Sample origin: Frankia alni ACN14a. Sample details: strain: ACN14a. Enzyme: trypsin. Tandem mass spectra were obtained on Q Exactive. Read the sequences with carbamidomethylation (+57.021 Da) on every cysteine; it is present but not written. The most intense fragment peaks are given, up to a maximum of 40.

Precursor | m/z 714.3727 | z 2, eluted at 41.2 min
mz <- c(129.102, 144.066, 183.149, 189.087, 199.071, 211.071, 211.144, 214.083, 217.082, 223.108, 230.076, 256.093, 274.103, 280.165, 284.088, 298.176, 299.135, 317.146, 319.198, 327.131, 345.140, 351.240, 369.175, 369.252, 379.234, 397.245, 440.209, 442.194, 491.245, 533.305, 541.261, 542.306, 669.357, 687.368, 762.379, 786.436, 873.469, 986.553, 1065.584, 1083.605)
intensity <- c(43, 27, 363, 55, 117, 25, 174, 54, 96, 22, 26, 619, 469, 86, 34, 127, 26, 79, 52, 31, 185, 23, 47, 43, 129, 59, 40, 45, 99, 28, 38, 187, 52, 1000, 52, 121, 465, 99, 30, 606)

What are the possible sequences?
* DTGAPISVPVGDATK	very high

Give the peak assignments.
y1-H2O: 129.102
internal-PI-CO: 183.149
a2: 189.087
b2-H2O: 199.071
internal-PI: 211.144
b2: 217.082
b3-H2O: 256.093
b3: 274.103
internal-PIS-H2O: 280.165
internal-PIS: 298.176
a4: 317.146
y3: 319.198
b4-H2O: 327.131
b4: 345.140
internal-PVGD: 369.175
internal-PISV: 397.245
b5: 442.194
y5: 491.245
y11-H2O²⁺: 533.305
internal-PVGDAT: 541.261
y11²⁺: 542.306
y7-H2O: 669.357
y7: 687.368
y8: 786.436
y9: 873.469
y10: 986.553
y11: 1083.605

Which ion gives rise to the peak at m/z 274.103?
That peak, m/z 274.103, is b3: the first 3 residues (DTG), charge 1+.

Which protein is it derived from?
ATP synthase subunit beta (atpD, Q0RDB4), residues 90 to 104.

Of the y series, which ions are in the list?
y3, y5, y7, y8, y9, y10 and y11.

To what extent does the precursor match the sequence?
The calculated m/z is 714.3725, so the error is +0.3 ppm.